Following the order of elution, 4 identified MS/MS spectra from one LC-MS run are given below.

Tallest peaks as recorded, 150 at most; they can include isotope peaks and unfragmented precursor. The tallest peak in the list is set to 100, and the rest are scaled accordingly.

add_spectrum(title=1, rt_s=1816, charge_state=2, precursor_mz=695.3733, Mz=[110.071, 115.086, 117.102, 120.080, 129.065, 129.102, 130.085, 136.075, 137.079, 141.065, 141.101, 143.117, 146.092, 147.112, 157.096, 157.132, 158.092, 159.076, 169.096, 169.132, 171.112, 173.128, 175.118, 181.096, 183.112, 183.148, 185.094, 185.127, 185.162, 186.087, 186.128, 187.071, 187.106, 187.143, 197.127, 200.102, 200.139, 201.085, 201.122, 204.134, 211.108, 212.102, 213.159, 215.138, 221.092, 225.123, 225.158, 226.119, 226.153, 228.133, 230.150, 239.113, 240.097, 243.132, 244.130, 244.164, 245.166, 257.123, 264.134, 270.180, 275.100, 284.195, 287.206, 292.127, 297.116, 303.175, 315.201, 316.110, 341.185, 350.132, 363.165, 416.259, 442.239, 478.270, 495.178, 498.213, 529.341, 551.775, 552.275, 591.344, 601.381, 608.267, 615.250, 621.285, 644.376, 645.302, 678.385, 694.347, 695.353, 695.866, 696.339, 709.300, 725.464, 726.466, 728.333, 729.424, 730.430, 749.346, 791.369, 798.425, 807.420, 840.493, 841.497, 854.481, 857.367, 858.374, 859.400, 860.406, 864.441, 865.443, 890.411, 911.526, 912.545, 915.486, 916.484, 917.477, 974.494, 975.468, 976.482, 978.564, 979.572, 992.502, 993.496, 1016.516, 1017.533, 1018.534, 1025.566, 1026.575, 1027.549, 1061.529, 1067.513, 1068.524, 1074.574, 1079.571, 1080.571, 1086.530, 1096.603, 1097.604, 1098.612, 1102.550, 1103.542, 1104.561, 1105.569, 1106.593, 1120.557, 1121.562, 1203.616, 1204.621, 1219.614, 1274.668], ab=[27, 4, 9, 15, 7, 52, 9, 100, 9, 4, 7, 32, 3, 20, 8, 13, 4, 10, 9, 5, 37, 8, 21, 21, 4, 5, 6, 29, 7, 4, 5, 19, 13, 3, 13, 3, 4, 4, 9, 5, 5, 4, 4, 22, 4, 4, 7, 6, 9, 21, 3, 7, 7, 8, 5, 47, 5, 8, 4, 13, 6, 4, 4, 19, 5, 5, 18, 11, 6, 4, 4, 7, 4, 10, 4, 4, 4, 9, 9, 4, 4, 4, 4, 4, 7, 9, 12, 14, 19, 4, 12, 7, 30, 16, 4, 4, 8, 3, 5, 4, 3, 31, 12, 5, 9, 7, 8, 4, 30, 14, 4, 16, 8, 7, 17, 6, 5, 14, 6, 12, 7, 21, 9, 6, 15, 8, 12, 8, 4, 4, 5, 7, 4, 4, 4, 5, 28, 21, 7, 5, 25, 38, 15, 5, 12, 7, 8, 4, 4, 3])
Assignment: GLVQQGESLYAPK - 0.99
Mods: none
Chemical formula: C62H100N16O20
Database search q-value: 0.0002
Order taken from the database: G1-L2, L9-Y10
Annotated peaks: 129.102 y1-H2O, 130.085 y1-NH3, 136.075 immonium Y, 137.079 immonium Y iso1, 143.117 a2, 147.112 y1, 171.112 b2, 226.153 y2-H2O, 244.164 y2, 245.166 y2 iso1, 270.180 b3, 315.201 y3, 551.775 y10-H2O++, 552.275 y10-H2O++ iso1, 591.344 y5, 678.385 y6, 807.420 y7, 864.441 y8, 865.443 y8 iso1, 974.494 y9-H2O, 975.468 y9-NH3, 992.502 y9, 1102.550 y10-H2O, 1120.557 y10, 1121.562 y10 iso1, 1219.614 y11
Probably co-isolated: YGEGAHIEPLPSPAM(ox)TKPNLLVTHGK, 4+, precursor 694.11. Ions: 204.134 y2, 221.092 b2, 350.132 b3, 442.239 y4, 615.250 b6, 728.333 b7, 978.564 y9, 1067.513 b10

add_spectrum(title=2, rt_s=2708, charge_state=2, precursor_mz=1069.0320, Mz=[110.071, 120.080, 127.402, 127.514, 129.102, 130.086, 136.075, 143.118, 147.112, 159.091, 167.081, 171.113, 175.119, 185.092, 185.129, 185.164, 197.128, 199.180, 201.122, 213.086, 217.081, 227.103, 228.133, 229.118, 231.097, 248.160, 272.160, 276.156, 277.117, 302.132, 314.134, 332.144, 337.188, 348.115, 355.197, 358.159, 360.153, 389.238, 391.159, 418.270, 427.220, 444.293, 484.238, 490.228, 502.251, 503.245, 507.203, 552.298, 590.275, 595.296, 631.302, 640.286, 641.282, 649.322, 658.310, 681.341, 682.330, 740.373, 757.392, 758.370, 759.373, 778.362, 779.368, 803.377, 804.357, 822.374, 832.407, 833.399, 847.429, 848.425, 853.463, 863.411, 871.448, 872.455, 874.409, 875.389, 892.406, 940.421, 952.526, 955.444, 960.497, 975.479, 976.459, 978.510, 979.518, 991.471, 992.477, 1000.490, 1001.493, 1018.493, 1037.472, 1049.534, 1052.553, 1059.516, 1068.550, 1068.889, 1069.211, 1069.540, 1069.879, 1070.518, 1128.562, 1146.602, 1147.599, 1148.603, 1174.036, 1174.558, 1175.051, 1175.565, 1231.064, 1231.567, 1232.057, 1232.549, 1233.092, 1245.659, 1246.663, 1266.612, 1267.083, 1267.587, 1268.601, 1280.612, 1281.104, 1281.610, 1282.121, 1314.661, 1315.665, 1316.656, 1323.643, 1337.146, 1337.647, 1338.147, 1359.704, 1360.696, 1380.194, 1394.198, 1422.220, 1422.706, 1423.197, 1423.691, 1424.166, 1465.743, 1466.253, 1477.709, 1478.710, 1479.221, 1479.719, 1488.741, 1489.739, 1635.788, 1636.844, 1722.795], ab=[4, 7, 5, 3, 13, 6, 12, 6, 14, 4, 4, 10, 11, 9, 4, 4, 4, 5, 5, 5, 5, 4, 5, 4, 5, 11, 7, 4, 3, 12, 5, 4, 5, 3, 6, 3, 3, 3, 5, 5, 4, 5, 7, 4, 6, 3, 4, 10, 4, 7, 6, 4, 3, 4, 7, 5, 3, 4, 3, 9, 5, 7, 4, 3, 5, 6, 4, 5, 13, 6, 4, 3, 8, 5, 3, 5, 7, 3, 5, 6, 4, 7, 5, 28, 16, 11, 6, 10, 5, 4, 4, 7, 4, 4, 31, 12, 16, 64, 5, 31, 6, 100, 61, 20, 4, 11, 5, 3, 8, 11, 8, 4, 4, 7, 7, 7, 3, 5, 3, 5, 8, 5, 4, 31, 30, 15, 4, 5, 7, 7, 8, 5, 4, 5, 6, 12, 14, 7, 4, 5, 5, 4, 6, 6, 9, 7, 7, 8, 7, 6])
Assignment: AVTTEFENVPAPSLEYLEK - 0.90
Mods: none
Chemical formula: C97H149N21O33
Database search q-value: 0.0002
Order taken from the database: A1-V2, T4-E5, P12-L14
Annotated peaks: 120.080 immonium F, 129.102 y1-H2O, 130.086 y1-NH3, 136.075 immonium Y, 143.118 a2, 147.112 y1, 167.081 internal PS-H2O, 171.113 b2, 185.092 internal PS, 197.128 internal VP, 201.122 internal VT, 213.086 internal TE-H2O, 231.097 internal TE, 272.160 b3, 276.156 y2, 277.117 internal EF, 314.134 internal TTE-H2O, 332.144 internal TTE, 355.197 b4-H2O, 389.238 y3, 391.159 internal FEN, 427.220 internal PSLE, 484.238 b5-H2O, 490.228 internal FENV, 502.251 b5, 507.203 internal TEFE, 552.298 y4, 631.302 b6-H2O, 649.322 b6, 681.341 y5, 778.362 b7, 779.368 b7 iso1, 874.409 y15-NH3++, 875.389 b8-NH3, 892.406 b8, 960.497 y8-H2O, 975.479 y17-NH3++, 978.510 y8, 979.518 y8 iso1, 991.471 b9, 992.477 b9 iso1, 1049.534 y9, 1146.602 y10, 1147.599 y10 iso1, 1148.603 y10 iso2, 1245.659 y11, 1246.663 y11 iso1, 1359.704 y12, 1360.696 y12 iso1, 1488.741 y13, 1489.739 y13 iso1

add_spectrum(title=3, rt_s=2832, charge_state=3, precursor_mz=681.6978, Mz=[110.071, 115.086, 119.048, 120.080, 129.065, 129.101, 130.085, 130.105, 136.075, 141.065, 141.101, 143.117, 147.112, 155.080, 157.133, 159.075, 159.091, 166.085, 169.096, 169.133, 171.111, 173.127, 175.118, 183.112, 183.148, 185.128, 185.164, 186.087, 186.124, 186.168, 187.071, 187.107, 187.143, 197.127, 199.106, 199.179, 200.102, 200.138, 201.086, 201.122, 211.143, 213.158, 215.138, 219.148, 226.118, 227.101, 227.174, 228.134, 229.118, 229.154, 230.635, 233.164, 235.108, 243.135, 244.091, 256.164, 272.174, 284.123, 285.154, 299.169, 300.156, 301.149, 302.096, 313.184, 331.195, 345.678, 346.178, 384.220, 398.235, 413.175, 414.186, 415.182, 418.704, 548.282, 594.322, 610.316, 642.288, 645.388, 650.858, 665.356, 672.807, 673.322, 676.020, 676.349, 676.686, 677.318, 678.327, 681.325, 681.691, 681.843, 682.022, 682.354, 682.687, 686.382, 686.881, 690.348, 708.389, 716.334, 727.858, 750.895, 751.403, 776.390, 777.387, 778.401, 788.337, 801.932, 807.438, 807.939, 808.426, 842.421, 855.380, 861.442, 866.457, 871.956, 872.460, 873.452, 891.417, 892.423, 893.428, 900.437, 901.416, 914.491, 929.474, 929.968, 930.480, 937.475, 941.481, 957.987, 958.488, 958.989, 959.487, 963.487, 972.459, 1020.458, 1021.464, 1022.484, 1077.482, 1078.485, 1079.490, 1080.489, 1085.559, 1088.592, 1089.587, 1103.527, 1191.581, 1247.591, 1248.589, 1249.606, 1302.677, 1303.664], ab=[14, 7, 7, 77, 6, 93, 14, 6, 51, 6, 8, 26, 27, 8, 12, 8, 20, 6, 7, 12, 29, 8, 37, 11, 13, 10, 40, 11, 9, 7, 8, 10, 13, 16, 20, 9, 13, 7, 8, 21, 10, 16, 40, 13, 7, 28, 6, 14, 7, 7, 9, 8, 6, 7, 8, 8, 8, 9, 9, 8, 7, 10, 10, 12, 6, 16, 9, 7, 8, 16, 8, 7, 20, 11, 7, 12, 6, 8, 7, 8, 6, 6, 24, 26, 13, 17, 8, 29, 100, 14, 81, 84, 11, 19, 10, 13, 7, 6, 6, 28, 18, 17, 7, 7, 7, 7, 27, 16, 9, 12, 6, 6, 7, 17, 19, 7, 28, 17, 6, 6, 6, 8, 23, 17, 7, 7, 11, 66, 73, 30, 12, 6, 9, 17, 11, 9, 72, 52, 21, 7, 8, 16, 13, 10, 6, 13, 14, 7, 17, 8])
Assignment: KGDELEAVVLAIDTERER - 0.99
Mods: none
Chemical formula: C86H147N25O32
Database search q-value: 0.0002
Order taken from the database: L10-D13, T14-E15, R16-E17
Annotated peaks: 169.096 b2-NH3, 175.118 y1, 186.124 b2, 230.635 y3++, 284.123 b3-NH3, 300.156 internal EAV, 301.149 b3, 302.096 internal GDE, 345.678 y5++, 346.178 y5++ iso1, 415.182 internal GDEL, 650.858 y11++, 673.322 y5-NH3, 676.020 precursor-NH3+++, 676.349 precursor-NH3+++ iso1, 676.686 precursor-NH3+++ iso2, 681.691 precursor+++, 682.022 precursor+++ iso1, 682.354 precursor+++ iso2, 682.687 precursor+++ iso3, 686.382 y12++, 686.881 y12++ iso1, 690.348 y5, 750.895 y13++, 751.403 y13++ iso1, 788.337 y6-NH3, 807.438 y14++, 807.939 y14++ iso1, 842.421 b8, 861.442 b16-H2O++, 871.956 y15++, 872.460 y15++ iso1, 900.437 y7-H2O, 901.416 y7-NH3, 929.474 y16++, 929.968 y16++ iso1, 941.481 b9, 957.987 y17++, 958.488 y17++ iso1, 958.989 y17++ iso2, 959.487 y17++ iso3, 972.459 y8-NH3, 1085.559 y9-NH3
Probably co-isolated: LGIGEDVEEMLR, 2+, precursor 680.84. Ions: 171.111 b2, 548.282 y4, 776.390 y6, 891.417 y7, 1020.458 y8, 1077.482 y9, 1247.591 y11

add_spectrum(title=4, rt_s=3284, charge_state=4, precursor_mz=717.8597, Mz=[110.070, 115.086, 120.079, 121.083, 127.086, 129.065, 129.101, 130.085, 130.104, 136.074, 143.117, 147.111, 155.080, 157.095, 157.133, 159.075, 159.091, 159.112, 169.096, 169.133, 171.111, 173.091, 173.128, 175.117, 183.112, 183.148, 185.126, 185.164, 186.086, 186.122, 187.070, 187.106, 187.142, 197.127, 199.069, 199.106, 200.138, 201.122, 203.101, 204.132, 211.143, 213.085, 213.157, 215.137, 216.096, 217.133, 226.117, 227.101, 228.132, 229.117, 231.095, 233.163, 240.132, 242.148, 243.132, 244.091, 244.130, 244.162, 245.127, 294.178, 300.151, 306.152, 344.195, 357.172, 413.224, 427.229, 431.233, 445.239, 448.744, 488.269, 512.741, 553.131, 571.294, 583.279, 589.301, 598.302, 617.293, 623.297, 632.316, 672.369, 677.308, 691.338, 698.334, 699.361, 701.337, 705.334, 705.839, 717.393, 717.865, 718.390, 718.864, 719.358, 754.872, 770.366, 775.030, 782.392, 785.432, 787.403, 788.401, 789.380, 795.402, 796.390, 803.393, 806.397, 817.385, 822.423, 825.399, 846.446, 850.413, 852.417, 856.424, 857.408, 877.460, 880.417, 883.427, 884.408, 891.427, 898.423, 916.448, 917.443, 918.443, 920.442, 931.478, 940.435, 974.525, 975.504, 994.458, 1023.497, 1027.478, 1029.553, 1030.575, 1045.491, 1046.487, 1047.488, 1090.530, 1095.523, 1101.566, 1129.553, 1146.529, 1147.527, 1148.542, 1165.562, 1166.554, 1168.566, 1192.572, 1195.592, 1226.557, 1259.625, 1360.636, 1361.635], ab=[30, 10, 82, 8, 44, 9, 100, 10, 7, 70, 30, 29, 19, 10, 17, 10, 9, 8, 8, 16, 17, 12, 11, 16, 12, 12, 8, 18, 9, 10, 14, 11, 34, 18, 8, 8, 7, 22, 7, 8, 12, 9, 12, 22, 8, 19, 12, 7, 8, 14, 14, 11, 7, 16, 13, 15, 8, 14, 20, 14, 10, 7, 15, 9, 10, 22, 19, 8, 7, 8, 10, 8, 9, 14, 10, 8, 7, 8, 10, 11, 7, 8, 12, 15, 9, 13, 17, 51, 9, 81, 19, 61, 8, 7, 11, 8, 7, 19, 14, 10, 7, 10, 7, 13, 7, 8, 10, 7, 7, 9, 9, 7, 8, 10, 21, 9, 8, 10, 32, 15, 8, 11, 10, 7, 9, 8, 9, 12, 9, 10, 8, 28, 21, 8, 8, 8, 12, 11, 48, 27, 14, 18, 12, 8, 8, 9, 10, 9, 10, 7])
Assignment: GPQGEVSM(ox)HILPFVTITEEDGALHFK - 0.90
Mods: oxidation on M8
Chemical formula: C129H198N32O40S
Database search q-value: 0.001
Order taken from the database: G1-P2, Q3-L11, P12-F13, G21-L23
Annotated peaks: 110.070 immonium H, 120.079 immonium F, 121.083 immonium F iso1, 127.086 a2, 129.101 y1-H2O, 130.085 y1-NH3, 130.104 y1-H2O iso1, 147.111 y1, 155.080 b2, 242.148 internal GAL, 244.091 internal DGA, 294.178 y2, 306.152 y8+++, 344.195 internal PFV, 357.172 internal DGAL, 413.224 y3-H2O, 431.233 y3, 445.239 internal PFVT, 583.279 b11++, 623.297 b12-NH3++, 672.369 y6, 705.334 b13++, 705.839 b13++ iso1, 754.872 b14++, 770.366 y7-NH3, 787.403 y7, 788.401 y7 iso1, 795.402 y14-NH3++, 796.390 b15-H2O++, 852.417 y15++, 898.423 y8-H2O, 916.448 y8, 1027.478 y9-H2O, 1045.491 y9, 1046.487 y9 iso1, 1047.488 y9 iso2, 1090.530 b20-NH3++, 1146.529 y10, 1147.527 y10 iso1, 1165.562 b11, 1259.625 y11, 1360.636 y12, 1361.635 y12 iso1

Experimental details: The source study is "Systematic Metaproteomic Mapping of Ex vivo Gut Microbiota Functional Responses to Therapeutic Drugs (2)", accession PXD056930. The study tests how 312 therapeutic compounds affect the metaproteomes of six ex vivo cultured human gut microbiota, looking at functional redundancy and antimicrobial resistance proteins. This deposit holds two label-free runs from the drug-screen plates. The sample: organism: human gut metagenome; material: feces (ex vivo cultured gut microbiota). The digest was prepared with trypsin. Which instrument and fragmentation? Orbitrap Exploris 480 and HCD.